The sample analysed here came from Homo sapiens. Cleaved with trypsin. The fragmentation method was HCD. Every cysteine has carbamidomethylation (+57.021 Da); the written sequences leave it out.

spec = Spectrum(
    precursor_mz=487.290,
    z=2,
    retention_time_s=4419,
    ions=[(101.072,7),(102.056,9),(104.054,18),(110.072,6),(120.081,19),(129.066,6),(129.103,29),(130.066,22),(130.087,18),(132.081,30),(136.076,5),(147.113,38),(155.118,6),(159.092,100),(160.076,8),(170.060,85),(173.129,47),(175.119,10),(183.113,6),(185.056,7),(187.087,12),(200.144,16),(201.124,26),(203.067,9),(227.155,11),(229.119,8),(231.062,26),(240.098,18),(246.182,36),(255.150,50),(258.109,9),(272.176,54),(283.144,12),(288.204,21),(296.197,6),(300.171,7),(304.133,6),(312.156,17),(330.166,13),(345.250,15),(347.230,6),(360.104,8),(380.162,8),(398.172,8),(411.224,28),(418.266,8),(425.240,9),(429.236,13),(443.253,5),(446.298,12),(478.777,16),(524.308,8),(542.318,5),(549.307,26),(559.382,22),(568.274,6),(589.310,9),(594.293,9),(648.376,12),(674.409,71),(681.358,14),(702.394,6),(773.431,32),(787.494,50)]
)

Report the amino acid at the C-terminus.
K, lysine.

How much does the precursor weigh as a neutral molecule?
The neutral mass is 972.565 Da, from (m/z − 1.00728) × 2.

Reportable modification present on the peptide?
No modifications to list.

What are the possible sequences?
1. WLDLTVVK 0.99

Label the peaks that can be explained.
147.113 y(1), 246.182 y(2), 345.250 y(3), 446.298 y(4), 559.382 y(5), 674.409 y(6), 787.494 y(7), 300.171 b(2), 129.103 y(1)-H2O, 130.087 y(1)-NH3, 272.176 a(2), 478.777 prec-NH3++, 312.156 internal-DLT-H2O, 330.166 internal-DLT, 429.236 internal-DLTV, 443.253 internal-LDLT, 159.092 imm(W)

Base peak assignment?
Peak m/z 159.092 -> imm(W): the immonium ion of tryptophan.

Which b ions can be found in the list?
b2.